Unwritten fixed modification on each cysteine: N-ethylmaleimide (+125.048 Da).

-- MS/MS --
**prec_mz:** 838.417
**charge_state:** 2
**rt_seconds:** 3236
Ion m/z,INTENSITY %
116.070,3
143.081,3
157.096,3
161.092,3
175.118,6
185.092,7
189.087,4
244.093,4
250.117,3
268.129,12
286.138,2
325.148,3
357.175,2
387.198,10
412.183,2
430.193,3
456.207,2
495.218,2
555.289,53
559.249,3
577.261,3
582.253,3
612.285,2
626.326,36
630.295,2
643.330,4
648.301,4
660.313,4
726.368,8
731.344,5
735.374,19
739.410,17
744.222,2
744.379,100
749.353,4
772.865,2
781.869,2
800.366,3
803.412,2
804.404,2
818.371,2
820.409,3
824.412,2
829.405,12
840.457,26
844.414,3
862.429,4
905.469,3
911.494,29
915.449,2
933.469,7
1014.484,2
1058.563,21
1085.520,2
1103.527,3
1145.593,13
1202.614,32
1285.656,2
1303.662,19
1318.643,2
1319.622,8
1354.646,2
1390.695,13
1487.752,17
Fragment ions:
| m/z | ion |
|---|---|
| 157.096 | internal-PS-CO |
| 161.092 | a2 |
| 175.118 | y1 |
| 185.092 | internal-PS |
| 189.087 | b2 |
| 268.129 | b3-H2O |
| 286.138 | b3 |
| 387.198 | y3 |
| 430.193 | internal-PSTGS |
| 456.207 | b5-H2O |
| 555.289 | y5 |
| 577.261 | internal-PSTGSF |
| 626.326 | y6 |
| 643.330 | y13-H2O²⁺ |
| 735.374 | y15-H2O²⁺ |
| 739.410 | y7 |
| 744.379 | y15²⁺ |
| 818.371 | b9-H2O |
| 829.405 | precursor-H2O²⁺ |
| 840.457 | y8 |
| 911.494 | y9 |
| 1058.563 | y10 |
| 1103.527 | b12-H2O |
| 1145.593 | y11 |
| 1202.614 | y12 |
| 1285.656 | y13-H2O |
| 1303.662 | y13 |
| 1390.695 | y14 |
| 1487.752 | y15 |
Best match: STPSTGSFATLAPAPDR, 0.99
Elemental formula: C72H114N20O26; Theoretical neutral mass: 1674.8213 Da; Bond coverage: 13 of 16

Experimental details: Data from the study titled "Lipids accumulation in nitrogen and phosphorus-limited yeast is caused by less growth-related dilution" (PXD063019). Organisms in this study: Yarrowia lipolytica and Rhodotorula toruloides. Sample details: strain: IFO0880; material: cells; method: label-free data-dependent acquisition, Orbitrap Fusion Lumos. Digestion of the proteins employed trypsin. Fragmented using HCD.